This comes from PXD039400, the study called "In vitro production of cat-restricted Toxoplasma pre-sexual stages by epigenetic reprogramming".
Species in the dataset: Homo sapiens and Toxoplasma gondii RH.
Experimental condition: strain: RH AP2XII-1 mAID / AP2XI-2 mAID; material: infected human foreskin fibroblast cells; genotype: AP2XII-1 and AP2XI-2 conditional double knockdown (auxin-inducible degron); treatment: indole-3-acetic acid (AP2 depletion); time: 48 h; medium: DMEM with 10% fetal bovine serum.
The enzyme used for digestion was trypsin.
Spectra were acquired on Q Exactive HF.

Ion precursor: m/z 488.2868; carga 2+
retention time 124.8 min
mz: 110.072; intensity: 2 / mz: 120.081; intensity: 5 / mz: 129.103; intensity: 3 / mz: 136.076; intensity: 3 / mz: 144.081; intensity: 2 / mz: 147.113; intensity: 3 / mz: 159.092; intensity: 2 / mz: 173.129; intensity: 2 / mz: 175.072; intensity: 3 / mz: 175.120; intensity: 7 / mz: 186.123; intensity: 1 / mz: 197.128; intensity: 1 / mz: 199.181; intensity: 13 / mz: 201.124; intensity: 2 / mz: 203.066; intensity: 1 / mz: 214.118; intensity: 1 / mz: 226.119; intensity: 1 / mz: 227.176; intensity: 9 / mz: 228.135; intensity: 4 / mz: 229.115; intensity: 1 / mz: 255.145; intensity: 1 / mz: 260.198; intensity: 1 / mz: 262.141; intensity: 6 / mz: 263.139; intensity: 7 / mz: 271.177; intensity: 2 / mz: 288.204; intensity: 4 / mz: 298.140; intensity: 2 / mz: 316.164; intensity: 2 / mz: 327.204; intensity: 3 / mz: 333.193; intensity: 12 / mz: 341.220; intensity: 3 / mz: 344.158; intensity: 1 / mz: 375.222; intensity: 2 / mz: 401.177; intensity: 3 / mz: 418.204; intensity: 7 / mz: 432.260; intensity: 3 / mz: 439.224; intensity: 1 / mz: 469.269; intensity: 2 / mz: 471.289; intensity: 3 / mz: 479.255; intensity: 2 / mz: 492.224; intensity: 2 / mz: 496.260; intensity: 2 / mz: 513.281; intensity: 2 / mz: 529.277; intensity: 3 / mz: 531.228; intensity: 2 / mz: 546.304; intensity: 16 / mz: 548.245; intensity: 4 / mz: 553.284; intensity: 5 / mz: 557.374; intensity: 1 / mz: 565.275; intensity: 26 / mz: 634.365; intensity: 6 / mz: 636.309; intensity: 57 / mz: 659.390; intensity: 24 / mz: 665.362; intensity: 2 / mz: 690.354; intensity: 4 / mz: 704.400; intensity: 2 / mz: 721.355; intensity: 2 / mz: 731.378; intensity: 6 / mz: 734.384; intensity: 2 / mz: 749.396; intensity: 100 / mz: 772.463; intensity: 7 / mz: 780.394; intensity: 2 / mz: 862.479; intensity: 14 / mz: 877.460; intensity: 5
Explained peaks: 175.120 (y1); 418.204 (y4); 565.275 (y5); 636.309 (y6); 749.396 (y7); 862.479 (y8); 227.176 (b2); 344.158 (y3-17); 401.177 (y4-17); 548.245 (y5-17); 731.378 (y7-18); 199.181 (a2); 120.081 (immonium F)
Plausible peptides: {"LLLAFGGER": 0.99}
Theoretical neutral mass: 974.5549 Da
Precursor error: +4.2 ppm
Bonds covered: 6 of 8
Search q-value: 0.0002
Residues the ladder does not order: G6-E8